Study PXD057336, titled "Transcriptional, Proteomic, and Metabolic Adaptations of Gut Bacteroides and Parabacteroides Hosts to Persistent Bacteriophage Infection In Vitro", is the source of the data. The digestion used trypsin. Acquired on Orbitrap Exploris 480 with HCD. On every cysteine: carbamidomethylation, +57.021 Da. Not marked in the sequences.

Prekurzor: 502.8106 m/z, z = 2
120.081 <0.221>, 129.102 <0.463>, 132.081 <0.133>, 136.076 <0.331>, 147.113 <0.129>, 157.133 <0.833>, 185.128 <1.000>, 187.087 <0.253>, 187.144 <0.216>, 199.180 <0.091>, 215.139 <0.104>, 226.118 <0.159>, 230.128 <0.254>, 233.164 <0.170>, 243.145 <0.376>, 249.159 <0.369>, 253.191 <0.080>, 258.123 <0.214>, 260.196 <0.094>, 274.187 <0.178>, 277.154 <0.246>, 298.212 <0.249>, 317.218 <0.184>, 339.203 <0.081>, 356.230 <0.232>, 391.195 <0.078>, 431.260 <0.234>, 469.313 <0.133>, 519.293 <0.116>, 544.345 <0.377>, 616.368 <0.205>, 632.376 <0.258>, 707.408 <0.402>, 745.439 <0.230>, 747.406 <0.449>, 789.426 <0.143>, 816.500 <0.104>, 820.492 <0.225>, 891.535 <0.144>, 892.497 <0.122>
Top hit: LALYINKLG
How sure: very strong, 99%
Runners-up: none close
PTMs: none; Formula: C48H81N11O12; Calculated mass: 1003.6066 Da; Precursor error: +0.0 ppm; Intensity explained: 57%; Cleavages seen: 7 of 8; Protein: Small ribosomal subunit protein bS20 (rpsT, A0A139KTS3); Location: 76-84
Matched peaks:
| m/z | ion |
|---|---|
| 136.08 | imm Y |
| 157.13 | a2 |
| 185.13 | b2 |
| 243.15 | NK internal |
| 249.16 | LY-CO internal |
| 277.15 | LY internal |
| 298.21 | b3 |
| 317.22 | y3 |
| 356.23 | INK internal |
| 391.20 | YIN internal |
| 431.26 | y4 |
| 469.31 | INKL internal |
| 519.29 | YINK internal |
| 544.35 | y5 |
| 707.41 | y6 |
| 816.50 | b7 |
| 820.49 | y7 |
| 891.54 | y8 |